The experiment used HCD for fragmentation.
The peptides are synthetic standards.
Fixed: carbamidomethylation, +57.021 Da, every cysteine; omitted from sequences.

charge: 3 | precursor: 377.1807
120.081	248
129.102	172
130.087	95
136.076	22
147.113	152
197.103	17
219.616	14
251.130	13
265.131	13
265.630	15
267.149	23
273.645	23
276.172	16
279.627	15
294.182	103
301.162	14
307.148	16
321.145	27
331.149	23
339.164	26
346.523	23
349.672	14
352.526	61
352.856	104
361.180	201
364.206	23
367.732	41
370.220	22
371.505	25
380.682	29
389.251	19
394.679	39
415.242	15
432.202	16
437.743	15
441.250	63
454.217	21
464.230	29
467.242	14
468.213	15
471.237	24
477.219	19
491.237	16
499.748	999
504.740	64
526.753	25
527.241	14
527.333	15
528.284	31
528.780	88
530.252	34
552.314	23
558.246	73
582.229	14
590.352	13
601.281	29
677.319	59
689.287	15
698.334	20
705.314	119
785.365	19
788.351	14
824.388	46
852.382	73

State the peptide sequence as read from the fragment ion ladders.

The precursor's neutral mass is 1128.520 Da, given m/z 377.1807 and charge 3+.

For the y series, read from the C-terminus and start from water plus a proton (19.018):
y1 147.113: +128.095 = K
y2 294.182: +147.069 = F
y3 441.250: +147.068 = F
y4 601.281: +160.031 = C(+57.02)
y5 698.334: +97.053 = P
y6 785.365: +87.031 = S
Remainder from the last y ion to MH+: 344.16 = an unresolved gap

Start at 1.007 (a proton) and follow the b series from the N-terminus:
b? 432.202: +431.195 = an unresolved gap
b? 689.287: +257.085 = a gap, perhaps C(+57.02) + P, or E + Q
Interval from the last b ion to the full peptide (MH+ less H2O): 422.23 = an unresolved gap

These steps get as far as <344.16>SPCFFK, leaving the gaps open.

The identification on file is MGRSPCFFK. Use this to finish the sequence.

344.16: MGR, 344.163 by calculation
The whole peptide comes to 1128.521 Da, against 1128.520 measured.

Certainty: 0.99
Ion assignments: y1 147.113, y2 294.182, y3 441.250, y4 601.281, y5 698.334, y5^2 349.672, y6 785.365, y7^2 471.237, y8^2 499.748, b4 432.202, b5^2 265.131, b6 689.287, y1-H2O 129.102, y1-NH3 130.087, y2-H2O 276.172, y8-NH3^2 491.237, prec-NH3^3 371.505, internal-GRS 301.162, immonium F 120.081